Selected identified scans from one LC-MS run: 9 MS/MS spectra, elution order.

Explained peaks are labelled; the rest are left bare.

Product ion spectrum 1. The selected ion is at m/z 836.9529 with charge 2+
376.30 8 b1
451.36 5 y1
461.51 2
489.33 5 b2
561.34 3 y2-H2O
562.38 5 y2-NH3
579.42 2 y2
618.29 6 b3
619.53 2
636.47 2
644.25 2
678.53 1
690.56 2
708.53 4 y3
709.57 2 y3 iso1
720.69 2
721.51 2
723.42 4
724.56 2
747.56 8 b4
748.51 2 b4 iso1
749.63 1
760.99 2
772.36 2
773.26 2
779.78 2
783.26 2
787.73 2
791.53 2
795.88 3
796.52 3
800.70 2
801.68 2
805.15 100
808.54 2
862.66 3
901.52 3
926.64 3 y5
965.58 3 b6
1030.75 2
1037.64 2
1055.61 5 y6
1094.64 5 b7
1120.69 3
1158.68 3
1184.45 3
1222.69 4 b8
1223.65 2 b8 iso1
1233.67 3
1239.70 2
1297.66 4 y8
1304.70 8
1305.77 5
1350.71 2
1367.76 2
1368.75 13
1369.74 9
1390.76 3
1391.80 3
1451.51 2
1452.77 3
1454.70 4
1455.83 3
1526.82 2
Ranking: {"[iTRAQ8plex]-ALEEAM[Oxidation]EQK[iTRAQ8plex]": 0.99}
Mass error: -3.0 ppm
Protein: Myosin-9 (Myh9, Q62812)

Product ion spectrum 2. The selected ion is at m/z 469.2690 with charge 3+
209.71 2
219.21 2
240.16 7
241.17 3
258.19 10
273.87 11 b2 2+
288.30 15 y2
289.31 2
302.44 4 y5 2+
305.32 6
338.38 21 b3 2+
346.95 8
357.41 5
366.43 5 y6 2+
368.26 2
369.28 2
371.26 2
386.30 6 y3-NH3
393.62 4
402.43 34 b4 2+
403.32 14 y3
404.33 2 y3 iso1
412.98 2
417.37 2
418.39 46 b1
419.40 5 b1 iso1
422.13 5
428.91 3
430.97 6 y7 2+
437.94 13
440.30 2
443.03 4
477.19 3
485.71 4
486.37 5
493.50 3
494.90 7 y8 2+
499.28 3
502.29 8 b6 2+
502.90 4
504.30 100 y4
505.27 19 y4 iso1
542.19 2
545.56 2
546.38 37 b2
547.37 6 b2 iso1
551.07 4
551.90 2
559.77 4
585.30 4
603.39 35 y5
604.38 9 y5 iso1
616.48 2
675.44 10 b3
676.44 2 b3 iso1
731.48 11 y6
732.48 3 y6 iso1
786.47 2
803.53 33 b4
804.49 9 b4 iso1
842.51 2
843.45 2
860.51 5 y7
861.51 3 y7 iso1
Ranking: {"[iTRAQ8plex]-LQEQVTDLR": 0.95}
Mass error: -2.0 ppm
Protein: Nucleoprotein TPR (Tpr, F1MA98)

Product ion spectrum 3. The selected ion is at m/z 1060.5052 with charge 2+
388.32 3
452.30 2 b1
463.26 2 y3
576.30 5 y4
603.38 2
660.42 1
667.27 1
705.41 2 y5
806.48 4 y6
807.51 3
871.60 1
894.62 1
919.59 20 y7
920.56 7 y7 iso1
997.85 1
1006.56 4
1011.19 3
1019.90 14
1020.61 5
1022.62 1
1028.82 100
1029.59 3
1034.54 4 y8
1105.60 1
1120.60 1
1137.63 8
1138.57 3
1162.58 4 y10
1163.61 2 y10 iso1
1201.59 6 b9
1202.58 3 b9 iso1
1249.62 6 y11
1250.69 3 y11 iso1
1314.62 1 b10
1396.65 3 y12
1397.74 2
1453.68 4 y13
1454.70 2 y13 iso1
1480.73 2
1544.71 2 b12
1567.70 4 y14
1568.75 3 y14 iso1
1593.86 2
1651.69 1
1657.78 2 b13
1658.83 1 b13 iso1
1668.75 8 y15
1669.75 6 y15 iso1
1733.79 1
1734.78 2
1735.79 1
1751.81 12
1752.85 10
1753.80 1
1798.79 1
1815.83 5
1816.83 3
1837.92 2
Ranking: {"[iTRAQ8plex]-M[Oxidation]TNGFSGADLTEIC[Carbamidomethyl]QR": 0.99}
Mass error: -1.1 ppm
Protein: Transitional endoplasmic reticulum ATPase (Vcp, P46462)

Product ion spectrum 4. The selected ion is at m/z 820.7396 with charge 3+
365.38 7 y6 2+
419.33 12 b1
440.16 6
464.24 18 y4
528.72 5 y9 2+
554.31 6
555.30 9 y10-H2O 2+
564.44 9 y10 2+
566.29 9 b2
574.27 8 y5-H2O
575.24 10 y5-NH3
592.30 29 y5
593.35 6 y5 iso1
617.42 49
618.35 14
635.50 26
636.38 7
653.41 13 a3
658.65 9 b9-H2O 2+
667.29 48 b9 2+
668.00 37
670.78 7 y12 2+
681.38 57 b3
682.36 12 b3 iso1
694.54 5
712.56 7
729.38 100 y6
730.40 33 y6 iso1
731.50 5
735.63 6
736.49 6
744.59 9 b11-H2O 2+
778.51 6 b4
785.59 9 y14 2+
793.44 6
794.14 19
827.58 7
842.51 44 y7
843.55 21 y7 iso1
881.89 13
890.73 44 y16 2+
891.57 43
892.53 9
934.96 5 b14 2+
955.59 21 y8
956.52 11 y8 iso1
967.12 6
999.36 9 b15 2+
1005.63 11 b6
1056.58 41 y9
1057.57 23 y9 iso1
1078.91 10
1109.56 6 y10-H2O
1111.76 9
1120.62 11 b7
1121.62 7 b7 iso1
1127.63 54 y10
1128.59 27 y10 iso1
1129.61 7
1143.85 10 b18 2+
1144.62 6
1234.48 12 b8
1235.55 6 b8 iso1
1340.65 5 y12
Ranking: {"[iTRAQ8plex]-NM[Oxidation]DPLNDNVATLLHQSSDR": 0.99}
Mass error: -1.9 ppm

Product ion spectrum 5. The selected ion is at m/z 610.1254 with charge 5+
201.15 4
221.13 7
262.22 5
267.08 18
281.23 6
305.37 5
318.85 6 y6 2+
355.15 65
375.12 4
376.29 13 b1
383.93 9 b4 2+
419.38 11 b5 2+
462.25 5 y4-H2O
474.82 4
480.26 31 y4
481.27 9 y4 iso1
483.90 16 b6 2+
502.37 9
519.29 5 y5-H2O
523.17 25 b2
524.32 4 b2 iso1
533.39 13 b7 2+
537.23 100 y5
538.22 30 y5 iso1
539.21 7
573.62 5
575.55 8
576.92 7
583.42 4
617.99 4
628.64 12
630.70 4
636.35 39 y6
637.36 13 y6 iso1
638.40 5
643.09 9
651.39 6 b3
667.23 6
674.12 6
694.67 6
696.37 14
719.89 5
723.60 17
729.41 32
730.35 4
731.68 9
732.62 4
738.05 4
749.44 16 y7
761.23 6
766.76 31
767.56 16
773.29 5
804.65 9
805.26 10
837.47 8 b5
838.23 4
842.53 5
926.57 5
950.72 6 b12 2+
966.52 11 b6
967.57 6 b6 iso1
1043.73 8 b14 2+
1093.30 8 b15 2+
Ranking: {"[iTRAQ8plex]-AM[Oxidation]QDAEVSK[iTRAQ8plex]SDIGEVILVGGM[Oxidation]TR": 0.99}
Mass error: -1.0 ppm

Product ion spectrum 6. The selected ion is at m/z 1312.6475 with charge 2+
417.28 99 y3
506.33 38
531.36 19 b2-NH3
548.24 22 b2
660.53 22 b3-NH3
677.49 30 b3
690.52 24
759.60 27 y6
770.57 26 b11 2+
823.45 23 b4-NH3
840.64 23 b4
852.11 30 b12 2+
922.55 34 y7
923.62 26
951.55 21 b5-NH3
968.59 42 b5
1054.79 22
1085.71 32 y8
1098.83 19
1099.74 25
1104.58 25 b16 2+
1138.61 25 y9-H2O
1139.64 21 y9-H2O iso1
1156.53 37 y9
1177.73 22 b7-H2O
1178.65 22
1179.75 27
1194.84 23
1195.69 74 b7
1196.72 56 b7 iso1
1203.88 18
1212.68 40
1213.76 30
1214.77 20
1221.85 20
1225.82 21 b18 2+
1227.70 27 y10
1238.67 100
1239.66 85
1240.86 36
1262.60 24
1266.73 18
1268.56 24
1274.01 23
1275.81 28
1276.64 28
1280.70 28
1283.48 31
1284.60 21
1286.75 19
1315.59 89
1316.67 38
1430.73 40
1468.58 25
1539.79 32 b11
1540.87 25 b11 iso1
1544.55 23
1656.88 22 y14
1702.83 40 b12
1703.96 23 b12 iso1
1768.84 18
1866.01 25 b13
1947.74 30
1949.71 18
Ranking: {"[iTRAQ8plex]-SREYQLNDSAAYYLNDLER": 0.99}
Mass error: -0.6 ppm
Protein: Guanine nucleotide-binding protein G(i) subunit alpha-2 (Gnai2, P04897)

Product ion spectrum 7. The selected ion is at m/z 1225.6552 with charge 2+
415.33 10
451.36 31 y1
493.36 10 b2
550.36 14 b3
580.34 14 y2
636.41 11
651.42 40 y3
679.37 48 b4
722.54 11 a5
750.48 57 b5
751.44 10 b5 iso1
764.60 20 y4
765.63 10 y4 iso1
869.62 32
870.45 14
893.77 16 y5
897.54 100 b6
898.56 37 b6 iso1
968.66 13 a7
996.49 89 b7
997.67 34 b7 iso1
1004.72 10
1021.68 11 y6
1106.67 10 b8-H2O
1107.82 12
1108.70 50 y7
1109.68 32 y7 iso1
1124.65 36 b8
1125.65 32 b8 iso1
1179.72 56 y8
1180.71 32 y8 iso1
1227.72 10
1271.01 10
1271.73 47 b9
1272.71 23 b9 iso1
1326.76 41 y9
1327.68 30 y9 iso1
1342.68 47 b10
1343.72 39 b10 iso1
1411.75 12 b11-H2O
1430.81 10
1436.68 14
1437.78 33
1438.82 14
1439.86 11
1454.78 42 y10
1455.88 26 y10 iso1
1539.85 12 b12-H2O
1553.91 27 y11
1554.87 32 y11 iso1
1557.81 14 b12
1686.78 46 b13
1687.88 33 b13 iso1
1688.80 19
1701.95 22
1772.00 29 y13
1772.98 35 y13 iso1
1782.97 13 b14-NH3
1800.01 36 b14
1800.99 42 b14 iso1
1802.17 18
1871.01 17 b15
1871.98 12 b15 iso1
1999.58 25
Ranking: {"[iTRAQ8plex]-STGEAFVQFASQEIAEK[iTRAQ8plex]": 0.99}
Mass error: +0.3 ppm

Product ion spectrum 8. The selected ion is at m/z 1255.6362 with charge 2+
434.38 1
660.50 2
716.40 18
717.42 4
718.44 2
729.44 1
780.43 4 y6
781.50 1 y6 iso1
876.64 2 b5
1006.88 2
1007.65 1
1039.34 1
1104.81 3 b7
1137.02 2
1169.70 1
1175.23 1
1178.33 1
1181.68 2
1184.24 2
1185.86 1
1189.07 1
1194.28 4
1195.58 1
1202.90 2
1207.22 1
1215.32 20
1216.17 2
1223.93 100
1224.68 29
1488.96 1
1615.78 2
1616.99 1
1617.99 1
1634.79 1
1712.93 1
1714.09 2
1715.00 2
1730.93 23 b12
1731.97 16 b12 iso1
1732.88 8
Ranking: {"[iTRAQ8plex]-EILSEVERNLQDAM[Oxidation]QVC[Carbamidomethyl]R": 0.90}
Mass error: +0.3 ppm
Protein: T-complex protein 1 subunit gamma (Cct3, Q6P502)

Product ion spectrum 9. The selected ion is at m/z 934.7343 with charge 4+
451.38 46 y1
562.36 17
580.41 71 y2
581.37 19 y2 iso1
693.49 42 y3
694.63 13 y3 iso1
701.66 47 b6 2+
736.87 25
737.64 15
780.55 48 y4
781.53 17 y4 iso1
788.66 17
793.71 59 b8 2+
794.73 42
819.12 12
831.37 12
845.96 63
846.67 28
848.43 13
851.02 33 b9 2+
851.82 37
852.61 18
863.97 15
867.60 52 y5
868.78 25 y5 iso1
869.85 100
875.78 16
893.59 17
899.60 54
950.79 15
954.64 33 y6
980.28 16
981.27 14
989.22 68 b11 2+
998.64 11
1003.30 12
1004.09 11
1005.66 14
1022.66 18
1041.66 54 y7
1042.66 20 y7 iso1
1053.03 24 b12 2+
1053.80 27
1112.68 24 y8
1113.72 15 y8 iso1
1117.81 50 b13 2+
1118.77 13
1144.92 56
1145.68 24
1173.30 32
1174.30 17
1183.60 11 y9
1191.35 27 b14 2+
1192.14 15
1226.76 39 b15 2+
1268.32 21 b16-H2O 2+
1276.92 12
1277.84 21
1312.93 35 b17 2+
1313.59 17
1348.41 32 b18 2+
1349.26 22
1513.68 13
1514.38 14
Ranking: {"[iTRAQ8plex]-EK[iTRAQ8plex]LC[Carbamidomethyl]YVALDFEQEM[Oxidation]ATAASSSSLEK[iTRAQ8plex]": 0.99}
Mass error: -1.9 ppm

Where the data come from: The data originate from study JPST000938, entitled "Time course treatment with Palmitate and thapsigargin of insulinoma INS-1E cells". The sample comes from Rattus rattus. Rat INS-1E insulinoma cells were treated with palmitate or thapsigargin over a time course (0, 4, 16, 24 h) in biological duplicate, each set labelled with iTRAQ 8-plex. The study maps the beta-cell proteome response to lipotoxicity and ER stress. Experimental condition: material: INS-1E insulinoma cells; strain: INS-1E. Protein cleavage by trypsin. Run on LTQ Orbitrap Velos, fragmented with CID. Expect fragment mass errors of up to 0.5 m/z.